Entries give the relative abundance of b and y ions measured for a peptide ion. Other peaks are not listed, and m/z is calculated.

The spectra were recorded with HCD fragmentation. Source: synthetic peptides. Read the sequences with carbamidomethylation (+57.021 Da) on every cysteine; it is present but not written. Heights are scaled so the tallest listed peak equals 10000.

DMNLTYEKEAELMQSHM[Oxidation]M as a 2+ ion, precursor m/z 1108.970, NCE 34
247.075; 3564 b2,
297.094; 2074 y2,
361.118; 10000 b3,
434.153; 3821 y3,
474.202; 2302 b4,
521.185; 2881 y4,
575.249; 2372 b5,
649.243; 895 y5,
738.313; 468 b6,
780.284; 1434 y6,
867.355; 671 b7,
893.368; 616 y7,
960.927; 693 b16 2+,
995.450; 477 b8,
1022.410; 737 y8,
1093.448; 803 y9,
1124.493; 1018 b9,
1195.530; 734 b10,
1222.490; 656 y10,
1324.573; 1002 b11,
1350.585; 520 y11

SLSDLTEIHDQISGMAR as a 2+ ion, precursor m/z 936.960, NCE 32
175.119; 2305 y1,
201.123; 2482 b2,
403.182; 1899 b4,
521.250; 1656 y5,
634.334; 1509 y6,
679.330; 2007 y12 2+,
735.872; 1880 y13 2+,
762.393; 3010 y7,
793.386; 1379 y14 2+,
836.902; 2788 y15 2+,
877.420; 3564 y8,
1014.479; 10000 y9,
1111.527; 1366 b10,
1127.563; 3420 y10,
1256.605; 2974 y11,
1357.653; 3445 y12,
1672.796; 1025 y15

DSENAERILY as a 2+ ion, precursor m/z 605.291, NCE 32
182.081; 6768 y1,
203.066; 2874 b2,
295.165; 2930 y2,
332.109; 983 b3,
401.670; 3892 b7 2+,
446.152; 428 b4,
517.189; 914 b5,
564.350; 2323 y4,
693.393; 6313 y5,
764.430; 6846 y6,
802.333; 9810 b7,
878.473; 10000 y7,
915.417; 7319 b8,
1007.516; 2935 y8,
1028.501; 3452 b9

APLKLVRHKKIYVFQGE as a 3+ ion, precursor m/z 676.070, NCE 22
148.060; 4594 y1,
205.082; 5465 y2,
282.181; 551 b3,
333.140; 2217 y3,
389.769; 539 b7 2+,
410.276; 707 b4,
480.209; 1667 y4,
522.345; 528 b9 2+,
642.935; 751 b11 2+,
724.467; 985 b12 2+,
774.001; 4744 b13 2+,
808.967; 1170 y13 2+,
847.535; 7249 b14 2+,
873.015; 1530 y14 2+,
911.564; 10000 b15 2+,
929.557; 1161 y15 2+,
940.075; 1411 b16 2+

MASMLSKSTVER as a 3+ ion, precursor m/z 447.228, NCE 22
175.119; 371 y1,
203.085; 1444 b2,
290.117; 272 b3,
296.158; 78 y5 2+,
304.162; 77 y2,
360.206; 150 y6 2+,
403.230; 320 y3,
403.722; 350 y7 2+,
460.264; 1058 y8 2+,
504.278; 267 y4,
525.784; 859 y9 2+,
569.300; 8984 y10 2+,
591.310; 799 y5,
604.819; 10000 y11 2+,
719.405; 167 y6,
806.437; 406 y7,
919.521; 131 y8

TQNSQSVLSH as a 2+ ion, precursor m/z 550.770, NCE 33
156.077; 7485 y1,
230.114; 9883 b2,
243.109; 7061 y2,
344.156; 861 b3,
356.193; 5361 y3,
431.188; 502 b4,
455.261; 1406 y4,
500.246; 218 y9 2+,
542.293; 4592 y5,
559.247; 254 b5,
646.279; 219 b6,
670.352; 1257 y6,
757.384; 4011 y7,
871.427; 10000 y8